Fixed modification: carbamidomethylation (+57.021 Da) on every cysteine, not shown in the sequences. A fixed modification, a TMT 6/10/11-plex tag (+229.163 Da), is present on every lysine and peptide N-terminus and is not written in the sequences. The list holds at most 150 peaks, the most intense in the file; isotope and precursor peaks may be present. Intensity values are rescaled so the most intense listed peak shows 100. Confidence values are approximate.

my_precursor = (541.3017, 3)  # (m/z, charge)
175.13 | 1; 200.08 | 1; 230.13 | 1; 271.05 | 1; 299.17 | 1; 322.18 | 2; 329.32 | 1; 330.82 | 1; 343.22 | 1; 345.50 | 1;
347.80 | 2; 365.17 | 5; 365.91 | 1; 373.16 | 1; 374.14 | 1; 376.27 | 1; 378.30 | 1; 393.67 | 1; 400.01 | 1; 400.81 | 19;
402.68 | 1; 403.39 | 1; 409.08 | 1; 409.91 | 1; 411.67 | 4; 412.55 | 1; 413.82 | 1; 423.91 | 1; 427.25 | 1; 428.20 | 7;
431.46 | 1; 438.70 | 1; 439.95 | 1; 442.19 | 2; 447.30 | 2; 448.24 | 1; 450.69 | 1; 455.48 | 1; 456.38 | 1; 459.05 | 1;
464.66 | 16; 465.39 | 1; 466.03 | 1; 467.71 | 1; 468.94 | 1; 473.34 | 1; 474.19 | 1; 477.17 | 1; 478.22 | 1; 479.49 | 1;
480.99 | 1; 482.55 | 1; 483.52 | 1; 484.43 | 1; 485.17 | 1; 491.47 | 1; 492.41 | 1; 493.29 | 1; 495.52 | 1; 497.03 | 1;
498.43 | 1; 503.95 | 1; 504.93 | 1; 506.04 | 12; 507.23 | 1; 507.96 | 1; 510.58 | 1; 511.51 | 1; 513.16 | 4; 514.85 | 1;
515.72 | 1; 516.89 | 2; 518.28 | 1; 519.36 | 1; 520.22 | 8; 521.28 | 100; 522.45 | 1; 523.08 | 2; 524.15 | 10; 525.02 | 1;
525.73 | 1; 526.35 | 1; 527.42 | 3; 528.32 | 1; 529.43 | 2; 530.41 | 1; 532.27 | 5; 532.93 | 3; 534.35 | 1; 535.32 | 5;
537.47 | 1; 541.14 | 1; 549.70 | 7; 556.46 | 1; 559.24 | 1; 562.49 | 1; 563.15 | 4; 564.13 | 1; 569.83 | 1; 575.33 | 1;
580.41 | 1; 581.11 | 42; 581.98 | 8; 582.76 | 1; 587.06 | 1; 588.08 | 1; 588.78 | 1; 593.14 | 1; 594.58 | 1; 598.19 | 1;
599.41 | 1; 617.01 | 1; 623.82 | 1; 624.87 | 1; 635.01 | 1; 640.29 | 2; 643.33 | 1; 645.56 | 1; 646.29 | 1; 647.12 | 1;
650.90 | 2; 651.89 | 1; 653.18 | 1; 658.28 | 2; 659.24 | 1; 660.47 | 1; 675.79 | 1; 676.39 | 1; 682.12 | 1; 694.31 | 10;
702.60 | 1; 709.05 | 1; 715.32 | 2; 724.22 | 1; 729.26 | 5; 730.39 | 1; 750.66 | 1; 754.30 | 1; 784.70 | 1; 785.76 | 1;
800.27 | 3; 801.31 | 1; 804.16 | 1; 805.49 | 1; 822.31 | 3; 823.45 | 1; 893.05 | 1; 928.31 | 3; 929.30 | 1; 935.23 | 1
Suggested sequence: LPFAAAQIGN[Deamidated]SFR
Assignment confidence: strong, 90%
Could also be: none
Precursor error: +0.4 ppm
Matched intensity: 71%
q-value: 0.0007
Taxon: Mus musculus
Observed mass: 1620.883 Da
Annotation:
m/z 524.15: y(4)
m/z 581.11: y(5)
m/z 694.31: y(6)
m/z 822.31: y(7)
m/z 411.67: y(7)++
m/z 447.30: y(8)++
m/z 658.28: b(4)
m/z 729.26: b(5)
m/z 800.27: b(6)
m/z 400.81: b(6)++
m/z 928.31: b(7)
m/z 464.66: b(7)++
m/z 521.28: b(8)++
m/z 549.70: b(9)++
m/z 650.90: b(11)++
m/z 506.04: y(4)-H2O
m/z 563.15: y(5)-H2O
m/z 715.32: b(12)-H2O++
m/z 535.32: parent-H2O+++
m/z 507.23: y(4)-H2O isotope
m/z 525.02: y(4) isotope
m/z 564.13: y(5)-H2O isotope
m/z 581.98: y(5) isotope
m/z 659.24: b(4) isotope
m/z 730.39: b(5) isotope
m/z 801.31: b(6) isotope
m/z 823.45: y(7) isotope
m/z 929.30: b(7) isotope

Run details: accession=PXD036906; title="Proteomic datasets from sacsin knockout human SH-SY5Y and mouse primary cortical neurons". Source species: Mus musculus. Protein cleavage by trypsin. Note that fragmentation was by CID. Fragment m/z values are accurate only to about 0.5.